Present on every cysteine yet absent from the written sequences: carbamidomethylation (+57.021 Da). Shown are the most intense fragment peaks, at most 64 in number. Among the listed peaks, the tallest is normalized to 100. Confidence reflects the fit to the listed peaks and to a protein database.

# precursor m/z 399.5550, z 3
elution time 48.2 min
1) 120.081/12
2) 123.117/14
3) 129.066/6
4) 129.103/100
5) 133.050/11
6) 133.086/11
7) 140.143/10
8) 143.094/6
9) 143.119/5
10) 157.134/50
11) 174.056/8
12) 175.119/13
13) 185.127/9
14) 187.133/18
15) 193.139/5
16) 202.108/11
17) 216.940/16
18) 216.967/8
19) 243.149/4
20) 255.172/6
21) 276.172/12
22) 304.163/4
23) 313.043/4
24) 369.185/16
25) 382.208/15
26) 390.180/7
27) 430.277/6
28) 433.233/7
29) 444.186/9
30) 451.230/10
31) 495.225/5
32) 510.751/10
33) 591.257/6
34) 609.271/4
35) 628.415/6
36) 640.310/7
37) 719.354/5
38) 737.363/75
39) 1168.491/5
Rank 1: ALFKPGAW[Dioxidation]FK
ID confidence: 40%
Lower-ranked matches: none close
Neutral mass: 1195.643 Da
Peak annotations: 129.103 -> y1-H2O, 737.363 -> y6, 157.134 -> a2, 369.185 -> y6++, 276.172 -> y2-H2O, 120.081 -> imm(F), 185.127 -> b2, 444.186 -> int. PGAW[Dioxidation], 640.310 -> y5, 433.233 -> y7++, 591.257 -> int. PGAW[Dioxidation]F, 495.225 -> y3-NH3

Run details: The sample was taken from Homo sapiens. Protease: trypsin. Acquisition details: instrument Q Exactive, fragmentation HCD.